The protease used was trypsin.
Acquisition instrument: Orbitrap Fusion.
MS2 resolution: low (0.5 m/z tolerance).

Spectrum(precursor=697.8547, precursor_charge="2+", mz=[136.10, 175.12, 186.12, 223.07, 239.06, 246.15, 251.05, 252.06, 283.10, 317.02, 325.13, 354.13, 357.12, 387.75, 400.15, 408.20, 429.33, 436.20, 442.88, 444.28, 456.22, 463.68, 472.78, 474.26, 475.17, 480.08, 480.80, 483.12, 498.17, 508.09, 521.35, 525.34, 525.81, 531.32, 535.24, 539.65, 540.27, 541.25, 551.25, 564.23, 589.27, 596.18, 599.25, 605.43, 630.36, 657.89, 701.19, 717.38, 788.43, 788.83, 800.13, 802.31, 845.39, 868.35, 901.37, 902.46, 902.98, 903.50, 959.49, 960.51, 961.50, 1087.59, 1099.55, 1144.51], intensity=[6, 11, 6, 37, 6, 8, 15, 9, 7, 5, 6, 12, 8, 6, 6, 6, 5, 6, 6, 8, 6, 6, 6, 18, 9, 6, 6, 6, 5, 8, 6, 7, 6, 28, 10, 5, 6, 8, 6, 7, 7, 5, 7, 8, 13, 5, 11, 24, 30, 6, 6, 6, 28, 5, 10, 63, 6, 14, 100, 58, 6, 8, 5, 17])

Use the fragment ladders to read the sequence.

The precursor ion at m/z 697.8547 carries charge 2+, so its neutral mass is 1393.695 Da.

Here is the y series, read from the C-terminus and starting from water plus a proton (19.018):
y1 175.12: +156.10 = R
y2 246.15: +71.03 = A
y4 444.28: +198.13 = tentatively P + T, or V + V, order unknown
y5 531.32: +87.04 = S
y6 630.36: +99.04 = V
y7 717.38: +87.02 = S
y8 788.43: +71.05 = A
y9 845.39: +56.96 = G
y10 902.46: +57.07 = G
y11 959.49: +57.03 = G
y12 1087.59: +128.10 = K/Q
y13 1144.51: +56.92 = G
Difference between MH+ and the last y ion: 250.19 = tentatively H + L/I, or S + Y, order unknown

b series (read from the N-terminus; start 1.007, a proton):
b2 251.05: +250.04 = tentatively H + L/I, or S + Y, order unknown
b4 436.20: +185.15 = tentatively A + N, or G + K/Q, order unknown

These singly charged ions give only part of the sequence: <250.04>G(K/Q)GGGASVS<198.13>AR.

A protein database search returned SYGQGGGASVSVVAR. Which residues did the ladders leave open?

SY weighs 250.095, for the gap of 250.04.
VV weighs 198.137, for the gap of 198.13.
Total: 1393.695 Da calculated, 1393.695 Da from the precursor.

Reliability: 99%
Ions assigned: imm(Y) at 136.10, y1 at 175.12, a2 at 223.07, y2 at 246.15, b2 at 251.05, a4 at 408.20, b4 at 436.20, y4 at 444.28, y5 at 531.32, y12-H2O^2 at 535.24, b7-H2O at 589.27, y6 at 630.36, y7 at 717.38, y8 at 788.43, y9 at 845.39, y10 at 902.46, y11 at 959.49, y11 isotope at 960.51, y12 at 1087.59, y13 at 1144.51